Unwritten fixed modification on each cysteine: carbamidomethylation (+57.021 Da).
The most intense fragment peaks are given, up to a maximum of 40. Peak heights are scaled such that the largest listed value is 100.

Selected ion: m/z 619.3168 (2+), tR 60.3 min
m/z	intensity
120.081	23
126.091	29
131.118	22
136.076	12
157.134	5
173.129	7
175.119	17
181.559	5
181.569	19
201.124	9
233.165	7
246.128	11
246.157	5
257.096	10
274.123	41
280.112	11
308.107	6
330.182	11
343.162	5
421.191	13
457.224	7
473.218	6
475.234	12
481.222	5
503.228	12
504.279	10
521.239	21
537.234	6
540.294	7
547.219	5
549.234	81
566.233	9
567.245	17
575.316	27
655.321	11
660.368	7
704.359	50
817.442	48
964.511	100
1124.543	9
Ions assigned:
| m/z | ion |
|---|---|
| 120.081 | imm(F) |
| 173.129 | SL-28 internal |
| 175.119 | y_1 |
| 201.124 | SL internal |
| 246.128 | a_2 |
| 274.123 | b_2 |
| 280.112 | CF-28 internal |
| 308.107 | CF internal |
| 421.191 | b_3 |
| 504.279 | y_4 |
| 575.316 | y_5 |
| 704.359 | y_6 |
| 817.442 | y_7 |
| 964.511 | y_8 |
| 1124.543 | y_9 |
Putative peptide: LCFIEASLER
Estimated probability: 99%
Close rivals: nothing close
Mods: only the fixed ones; Calculated monoisotopic mass: 1236.6173 Da; Precursor mass error: +1.4 ppm; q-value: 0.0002; From protein: MAP-homologous protein 1 (MHP1, P43638); Protein's organism: Saccharomyces cerevisiae; Precursor neutral mass: 1236.619 Da; Residues the ladder does not order: S7-E9

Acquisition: Source organism: Saccharomyces cerevisiae. The sample: material: cells; medium: medium lacking leucine and uracil. Digestion of the proteins employed trypsin. The spectra come from Orbitrap Eclipse, and fragmentation was by HCD.